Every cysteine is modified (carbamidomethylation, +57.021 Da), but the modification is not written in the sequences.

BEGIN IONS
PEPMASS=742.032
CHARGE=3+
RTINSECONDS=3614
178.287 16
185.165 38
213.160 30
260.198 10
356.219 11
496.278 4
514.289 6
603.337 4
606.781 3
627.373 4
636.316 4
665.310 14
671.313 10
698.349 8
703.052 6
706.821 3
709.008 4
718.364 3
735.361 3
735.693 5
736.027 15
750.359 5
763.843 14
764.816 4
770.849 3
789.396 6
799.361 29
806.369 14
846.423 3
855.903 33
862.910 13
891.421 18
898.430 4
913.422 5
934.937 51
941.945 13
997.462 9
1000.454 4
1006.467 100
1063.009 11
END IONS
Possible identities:
- VLE[Methyl]SAIANAEHNDGADIDDLK (prob. 0.90)
Mods: methylation on E3
Monoisotopic mass: 2223.0655 Da
Explained intensity: 78%
Cleavages seen: 14 of 20
Source protein: Large ribosomal subunit protein uL22 (rplV, P61177)
Position in protein: 50-70
Protein's organism: Escherichia coli
Precursor neutral mass: 2223.074 Da
Residues whose order the peaks leave open: A9-E10, H11-D13, I17-D19, L20-K21
Peak labels: a2 = 185.17, b2 = 213.16, y2 = 260.20, b3 = 356.22, b5-18 = 496.28, b5 = 514.29, y5 = 603.34, y11(2+) = 606.78, b6 = 627.37, y19(3+) = 671.31, y13(2+) = 706.82, y20(3+) = 709.01, y6 = 718.36, precursor-18(3+) = 736.03, y14(2+) = 763.84, y7 = 789.40, y15(2+) = 799.36, y8 = 846.42, y16(2+) = 855.90, y17(2+) = 891.42, y18(2+) = 934.94, y19-18(2+) = 997.46, y19(2+) = 1006.47, y20(2+) = 1063.01

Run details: Sample: Escherichia coli. Experimental condition: fraction: peptide SEC fraction 9. Digestion: trypsin. Measured on Orbitrap Fusion Lumos (HCD).